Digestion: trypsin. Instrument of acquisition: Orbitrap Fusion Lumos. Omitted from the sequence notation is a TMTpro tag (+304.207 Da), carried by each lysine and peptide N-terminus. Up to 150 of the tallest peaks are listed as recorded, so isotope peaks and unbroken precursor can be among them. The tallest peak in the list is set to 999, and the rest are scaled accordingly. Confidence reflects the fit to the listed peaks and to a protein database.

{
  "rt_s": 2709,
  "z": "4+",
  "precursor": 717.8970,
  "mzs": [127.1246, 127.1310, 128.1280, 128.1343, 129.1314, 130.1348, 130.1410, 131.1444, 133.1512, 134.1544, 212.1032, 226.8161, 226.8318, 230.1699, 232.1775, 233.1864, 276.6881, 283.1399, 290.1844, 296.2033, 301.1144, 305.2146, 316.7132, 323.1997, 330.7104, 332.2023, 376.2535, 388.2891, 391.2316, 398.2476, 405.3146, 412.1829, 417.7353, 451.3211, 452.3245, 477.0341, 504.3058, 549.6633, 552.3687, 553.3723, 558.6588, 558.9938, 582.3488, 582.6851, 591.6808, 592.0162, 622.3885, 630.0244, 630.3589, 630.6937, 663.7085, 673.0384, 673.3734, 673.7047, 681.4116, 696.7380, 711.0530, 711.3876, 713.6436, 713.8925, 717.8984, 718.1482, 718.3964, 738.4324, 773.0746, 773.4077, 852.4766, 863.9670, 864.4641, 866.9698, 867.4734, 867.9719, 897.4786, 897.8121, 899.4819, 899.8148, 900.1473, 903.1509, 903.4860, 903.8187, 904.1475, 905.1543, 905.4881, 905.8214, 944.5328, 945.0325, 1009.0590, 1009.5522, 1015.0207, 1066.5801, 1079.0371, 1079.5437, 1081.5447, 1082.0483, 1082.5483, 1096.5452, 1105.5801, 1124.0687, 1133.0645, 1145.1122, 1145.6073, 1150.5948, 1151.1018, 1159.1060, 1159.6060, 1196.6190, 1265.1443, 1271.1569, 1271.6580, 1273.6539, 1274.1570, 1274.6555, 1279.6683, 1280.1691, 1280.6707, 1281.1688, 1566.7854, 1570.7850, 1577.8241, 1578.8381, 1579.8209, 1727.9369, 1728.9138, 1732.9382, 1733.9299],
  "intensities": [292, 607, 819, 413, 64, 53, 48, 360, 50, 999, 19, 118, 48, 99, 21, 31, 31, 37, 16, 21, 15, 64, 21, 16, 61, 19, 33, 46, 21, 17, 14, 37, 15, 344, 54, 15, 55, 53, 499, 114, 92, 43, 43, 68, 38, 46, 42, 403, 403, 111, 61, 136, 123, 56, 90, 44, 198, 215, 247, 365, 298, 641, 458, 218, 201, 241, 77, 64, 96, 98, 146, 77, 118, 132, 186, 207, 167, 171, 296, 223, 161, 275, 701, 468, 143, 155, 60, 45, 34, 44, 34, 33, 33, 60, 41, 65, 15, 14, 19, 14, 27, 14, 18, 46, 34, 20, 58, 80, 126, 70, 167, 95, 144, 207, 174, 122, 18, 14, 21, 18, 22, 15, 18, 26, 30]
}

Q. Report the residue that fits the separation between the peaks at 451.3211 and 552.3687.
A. Gap: 101.0476 | Match: threonine (T) | Residue mass: 101.0477

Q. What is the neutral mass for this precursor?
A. 2867.559 Da, calculated as (m/z − 1.00728) × 4.

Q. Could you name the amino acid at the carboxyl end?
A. Residue: lysine (K).

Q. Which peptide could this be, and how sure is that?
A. AQRPAKYSYVDENGETK
Probability correct: 99%

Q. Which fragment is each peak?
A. 127.1246 = tag reporter, 127.1310 = tag reporter, 128.1280 = tag reporter, 128.1343 = tag reporter, 129.1314 = tag reporter, 130.1348 = tag reporter, 130.1410 = tag reporter, 131.1444 = tag reporter, 133.1512 = tag reporter, 134.1544 = tag reporter, 276.6881 = y2++, 301.1144 = ENG internal, 305.2146 = intact tag, 330.7104 = b3++, 332.2023 = y3-H2O++, 376.2535 = b1, 417.7353 = y5-H2O++, 451.3211 = y1, 452.3245 = y1 iso1, 504.3058 = b2, 552.3687 = y2, 553.3723 = y2 iso1, 558.6588 = b9+++, 558.9938 = b9+++ iso1, 591.6808 = b10+++, 592.0162 = b10+++ iso1, 622.3885 = b6-NH3++, 630.0244 = b11+++, 630.3589 = b11+++ iso1, 630.6937 = b11+++ iso2, 673.0384 = b12+++, 673.3734 = b12+++ iso1, 673.7047 = b12+++ iso2, 681.4116 = y3, 711.0530 = b13+++, 711.3876 = b13+++ iso1, 713.6436 = parent-NH3++++, 713.8925 = parent-NH3++++ iso1, 717.8984 = parent++++, 718.1482 = parent++++ iso1, 718.3964 = parent++++ iso2, 738.4324 = y4, 773.0746 = b15+++, 773.4077 = b15+++ iso1, 852.4766 = y5, 944.5328 = b11++, 945.0325 = b11++ iso1, 1009.0590 = b12++, 1009.5522 = b12++ iso1, 1096.5452 = y7, 1150.5948 = b15-NH3++, 1151.1018 = b15-NH3++ iso1, 1159.1060 = b15++, 1159.6060 = b15++ iso1

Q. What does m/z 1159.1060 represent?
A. That's b15++ at m/z 1159.1060, in other words the first 15 residues (AQRPAKYSYVDENGE), charge 2+.

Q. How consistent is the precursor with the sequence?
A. Expected m/z 717.8973; deviation -0.4 ppm.

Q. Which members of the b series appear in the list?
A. b1, b2, b3, b9, b10, b11, b12, b13 and b15.